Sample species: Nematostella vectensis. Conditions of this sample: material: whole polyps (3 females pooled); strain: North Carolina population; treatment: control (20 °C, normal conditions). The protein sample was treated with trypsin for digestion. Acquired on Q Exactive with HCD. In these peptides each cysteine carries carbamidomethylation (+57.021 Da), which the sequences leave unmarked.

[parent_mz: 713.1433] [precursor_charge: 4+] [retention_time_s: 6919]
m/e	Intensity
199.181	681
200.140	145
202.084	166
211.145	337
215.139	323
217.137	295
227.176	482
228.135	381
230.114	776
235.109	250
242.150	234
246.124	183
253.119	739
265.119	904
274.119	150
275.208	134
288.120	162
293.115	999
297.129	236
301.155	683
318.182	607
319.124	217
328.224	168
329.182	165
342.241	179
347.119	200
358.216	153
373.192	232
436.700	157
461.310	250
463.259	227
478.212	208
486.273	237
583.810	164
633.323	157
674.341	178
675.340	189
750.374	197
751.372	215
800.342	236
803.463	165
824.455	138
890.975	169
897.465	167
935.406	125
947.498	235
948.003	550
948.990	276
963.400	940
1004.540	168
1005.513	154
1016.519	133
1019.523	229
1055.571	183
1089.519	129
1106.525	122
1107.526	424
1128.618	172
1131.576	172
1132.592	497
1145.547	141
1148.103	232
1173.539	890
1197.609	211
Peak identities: y2 +KK at 275.208, y4 +SV at 461.310, y7 +NEV at 803.463, y15^2 at 890.975, y16^2 +N at 948.003, y17^2 +L at 1004.540, y20^2 +GET at 1148.103, b2 +LL at 227.176, b3 +T at 328.224, b8-H2O at 824.455, a2 at 199.181
Best candidate: LLTQVGETLNDEQLHELINEVSVKK 90%
Chemical formula: C124H209N33O43
Mass error: +9.1 ppm
Intensity explained: 16%
Cleavages seen: 9 of 24
Protein: Glycerol-3-phosphate dehydrogenase (NEMVEDRAFT_v1g246617, A7SPN7)
Position in protein: 606-630
Precursor neutral mass: 2848.544 Da
Order not shown by the fragments: Q4-V5, G6-T8, D11-I18, N19-V21, S22-V23